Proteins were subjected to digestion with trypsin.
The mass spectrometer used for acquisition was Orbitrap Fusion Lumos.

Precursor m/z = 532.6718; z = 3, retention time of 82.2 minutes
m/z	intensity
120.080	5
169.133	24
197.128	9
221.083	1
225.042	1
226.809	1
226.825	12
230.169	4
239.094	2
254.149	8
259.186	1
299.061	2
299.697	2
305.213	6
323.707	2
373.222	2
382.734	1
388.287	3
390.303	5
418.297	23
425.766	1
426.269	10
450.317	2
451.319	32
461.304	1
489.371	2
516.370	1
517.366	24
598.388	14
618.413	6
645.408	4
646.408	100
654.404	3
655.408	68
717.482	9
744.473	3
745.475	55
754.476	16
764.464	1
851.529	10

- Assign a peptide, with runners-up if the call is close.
  (tmtpro)-LVEVPVGFK(tmtpro)
Match confidence: high

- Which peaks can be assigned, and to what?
  imm. F = 120.080 | internal-VP-CO = 169.133 | internal-VP = 197.128 | internal-PVG = 254.149 | y2^2 = 299.697 | intact tag = 305.213 | a1 = 390.303 | b1 = 418.297 | y5^2 = 426.269 | y1 = 451.319 | a2 = 489.371 | b2 = 517.366 | y2 = 598.388 | a3 = 618.413 | b3 = 646.408 | y3 = 655.408 | a4 = 717.482 | b4 = 745.475 | y4 = 754.476 | y5 = 851.529

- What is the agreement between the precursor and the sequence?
  From the calculated m/z, 532.6721, an error of -0.5 ppm follows.

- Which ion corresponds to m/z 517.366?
  For m/z 517.366, the assignment is b2: the first 2 residues (LV), charge 1+.

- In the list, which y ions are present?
  y1, y2, y3, y4 and y5.

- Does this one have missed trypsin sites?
  None present.